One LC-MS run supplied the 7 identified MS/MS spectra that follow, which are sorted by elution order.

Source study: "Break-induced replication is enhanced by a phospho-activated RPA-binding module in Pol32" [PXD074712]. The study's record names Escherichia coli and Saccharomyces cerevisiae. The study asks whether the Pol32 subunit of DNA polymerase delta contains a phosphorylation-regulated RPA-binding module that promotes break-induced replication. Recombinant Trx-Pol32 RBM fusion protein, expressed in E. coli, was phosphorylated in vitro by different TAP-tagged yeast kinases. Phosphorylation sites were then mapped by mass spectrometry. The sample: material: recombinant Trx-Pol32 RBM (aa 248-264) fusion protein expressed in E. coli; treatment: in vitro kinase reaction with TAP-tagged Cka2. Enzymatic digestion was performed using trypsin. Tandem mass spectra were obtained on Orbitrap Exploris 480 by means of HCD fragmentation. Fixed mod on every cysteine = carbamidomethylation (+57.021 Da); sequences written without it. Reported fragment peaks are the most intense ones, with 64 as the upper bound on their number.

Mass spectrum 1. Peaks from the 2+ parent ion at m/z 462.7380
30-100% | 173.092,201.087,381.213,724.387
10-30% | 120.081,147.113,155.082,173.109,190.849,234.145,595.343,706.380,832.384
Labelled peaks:
| m/z | ion |
|---|---|
| 147.113 | y1 +K |
| 234.145 | y2 +S |
| 381.213 | y3 +F |
| 595.343 | y5 +TI |
| 724.387 | y6 +E |
| 201.087 | b2 +AE |
| 706.380 | y6-H2O |
| 173.092 | a2 |
| 120.081 | Imm-F |
Suggested sequence: AEETIFSK - 0.99

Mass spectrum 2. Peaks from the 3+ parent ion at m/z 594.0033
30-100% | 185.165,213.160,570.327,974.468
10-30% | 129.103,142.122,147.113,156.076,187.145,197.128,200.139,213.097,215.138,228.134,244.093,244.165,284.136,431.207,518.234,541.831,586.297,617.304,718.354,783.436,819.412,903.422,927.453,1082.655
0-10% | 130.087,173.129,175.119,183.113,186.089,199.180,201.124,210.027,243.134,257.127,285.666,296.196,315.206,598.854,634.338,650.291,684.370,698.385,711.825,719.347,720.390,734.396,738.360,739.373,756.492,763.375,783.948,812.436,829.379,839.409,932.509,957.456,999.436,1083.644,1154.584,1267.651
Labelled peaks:
| m/z | ion |
|---|---|
| 147.113 | y1 +K |
| 244.165 | y2 +P |
| 315.206 | y3 +A |
| 570.327 | y6 +PGT |
| 285.666 | y6++ |
| 684.370 | y7 +N |
| 812.436 | y8 +Q |
| 927.453 | y9 +D |
| 1154.584 | y11 +NI |
| 1267.651 | y12 +L |
| 634.338 | y12++ |
| 698.385 | y13++ +K |
| 783.436 | y15++ +VA |
| 215.138 | b2 +LT |
| 129.103 | y1-H2O |
| 130.087 | y1-NH3 |
| 228.134 | y5-H2O++ |
| 197.128 | b2-H2O |
| 296.196 | b3-H2O |
| 187.145 | a2 |
Suggested sequence: LTVAKLNIDQNPGTAPK - 0.99

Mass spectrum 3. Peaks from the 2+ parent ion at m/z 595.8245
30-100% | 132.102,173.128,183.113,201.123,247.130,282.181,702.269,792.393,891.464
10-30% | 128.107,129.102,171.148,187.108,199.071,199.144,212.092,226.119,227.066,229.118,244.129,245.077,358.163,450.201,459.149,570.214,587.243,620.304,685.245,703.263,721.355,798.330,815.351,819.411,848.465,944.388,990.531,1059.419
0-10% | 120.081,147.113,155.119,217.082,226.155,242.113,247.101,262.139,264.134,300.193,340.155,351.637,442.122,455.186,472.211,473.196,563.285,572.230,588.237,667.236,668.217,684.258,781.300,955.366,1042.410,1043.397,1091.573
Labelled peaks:
| m/z | ion |
|---|---|
| 147.113 | y1 +K |
| 262.139 | y2 +D |
| 450.201 | y4 +GM |
| 563.285 | y5 +I |
| 620.304 | y6 +G |
| 721.355 | y7 +T |
| 792.393 | y8 +A |
| 891.464 | y9 +V |
| 990.531 | y10 +V |
| 1091.573 | y11 +T |
| 201.123 | b2 +VT |
| 300.193 | b3 +V |
| 129.102 | y1-H2O |
| 244.129 | y2-H2O |
| 183.113 | b2-H2O |
| 282.181 | b3-H2O |
| 173.128 | a2 |
Suggested sequence: VTVVATGIGMDK - 0.99

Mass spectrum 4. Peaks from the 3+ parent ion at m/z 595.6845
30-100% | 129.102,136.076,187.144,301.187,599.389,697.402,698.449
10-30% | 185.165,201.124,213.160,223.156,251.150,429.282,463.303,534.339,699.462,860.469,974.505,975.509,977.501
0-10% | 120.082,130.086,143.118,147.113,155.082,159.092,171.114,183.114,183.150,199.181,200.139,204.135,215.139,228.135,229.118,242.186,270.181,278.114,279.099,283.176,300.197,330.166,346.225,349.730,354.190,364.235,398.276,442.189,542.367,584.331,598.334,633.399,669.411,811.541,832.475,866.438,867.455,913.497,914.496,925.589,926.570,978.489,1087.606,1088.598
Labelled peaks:
| m/z | ion |
|---|---|
| 147.113 | y1 +K |
| 204.135 | y2 +G |
| 301.187 | y3 +P |
| 429.282 | y4 +K |
| 542.367 | y5 +I |
| 599.389 | y6 +G |
| 300.197 | y6++ |
| 698.449 | y7 +V |
| 349.730 | y7++ |
| 811.541 | y8 +L |
| 925.589 | y9 +N |
| 251.150 | b2 +HL |
| 364.235 | b3 +L |
| 463.303 | b4 +V |
| 534.339 | b5 +A |
| 697.402 | b6 +Y |
| 860.469 | b7 +Y |
| 974.505 | b8 +N |
| 1087.606 | b9 +L |
| 129.102 | y1-H2O |
| 130.086 | y1-NH3 |
| 283.176 | y3-H2O |
| 346.225 | b3-H2O |
| 223.156 | a2 |
| 669.411 | a6 |
| 832.475 | a7 |
| 143.118 | internal-VA-CO |
| 155.082 | internal-PG |
| 171.114 | internal-VA |
| 185.165 | internal-LV-CO |
| 200.139 | internal-NL-CO |
| 213.160 | internal-LV |
| 228.135 | internal-NL |
| 242.186 | internal-IK |
| 270.181 | internal-LVG |
| 278.114 | internal-YN |
| 398.276 | internal-VGIK |
| 136.076 | Imm-Y |
Suggested sequence: HLLVAYYNLVGIKPGK - 0.99

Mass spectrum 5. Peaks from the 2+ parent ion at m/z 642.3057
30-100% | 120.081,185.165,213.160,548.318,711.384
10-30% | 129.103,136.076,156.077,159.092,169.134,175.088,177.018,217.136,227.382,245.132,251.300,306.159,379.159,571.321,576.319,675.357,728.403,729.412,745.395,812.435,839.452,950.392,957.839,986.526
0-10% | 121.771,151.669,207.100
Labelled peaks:
| m/z | ion |
|---|---|
| 548.318 | y4 |
| 711.384 | y5 +Y |
| 839.452 | y6 +Q |
| 986.526 | y7 +F |
| 120.081 | Imm-F |
| 136.076 | Imm-Y |
Suggested sequence: [-17.0265]-QGEFQYPIYR - 0.90

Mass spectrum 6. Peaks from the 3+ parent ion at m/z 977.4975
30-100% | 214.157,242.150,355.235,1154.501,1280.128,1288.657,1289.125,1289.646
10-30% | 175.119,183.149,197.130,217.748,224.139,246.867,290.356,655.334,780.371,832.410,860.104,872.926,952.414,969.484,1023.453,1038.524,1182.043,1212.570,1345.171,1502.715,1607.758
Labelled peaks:
| m/z | ion |
|---|---|
| 175.119 | y1 +R |
| 780.371 | y6 |
| 952.414 | y8 +GD |
| 1023.453 | y9 +A |
| 1154.501 | y10 +M |
| 1607.758 | y15 |
| 872.926 | y16++ +H |
| 1345.171 | y25++ |
| 242.150 | b2 +QL |
| 355.235 | b3 +L |
| 1502.715 | y14-H2O |
| 1280.128 | y24-NH3++ |
| 224.139 | b2-H2O |
| 214.157 | a2 |
Suggested sequence: QLLPIGDQIAHHSGPVIMAGDFNAWSR - 0.90

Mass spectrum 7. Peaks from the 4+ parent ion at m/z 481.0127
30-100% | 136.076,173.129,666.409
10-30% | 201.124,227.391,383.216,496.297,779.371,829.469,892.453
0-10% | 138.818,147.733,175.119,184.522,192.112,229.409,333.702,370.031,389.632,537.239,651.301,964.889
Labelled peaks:
| m/z | ion |
|---|---|
| 175.119 | y1 +R |
| 383.216 | y3 +HA |
| 192.112 | y3++ |
| 496.297 | y4 +I |
| 666.409 | y6 +GL |
| 333.702 | y6++ |
| 829.469 | y7 +Y |
| 201.124 | b2 +SI |
| 173.129 | a2 |
| 136.076 | Imm-Y |
Suggested sequence: SIIEHAAEQLYGLIHAR - 0.90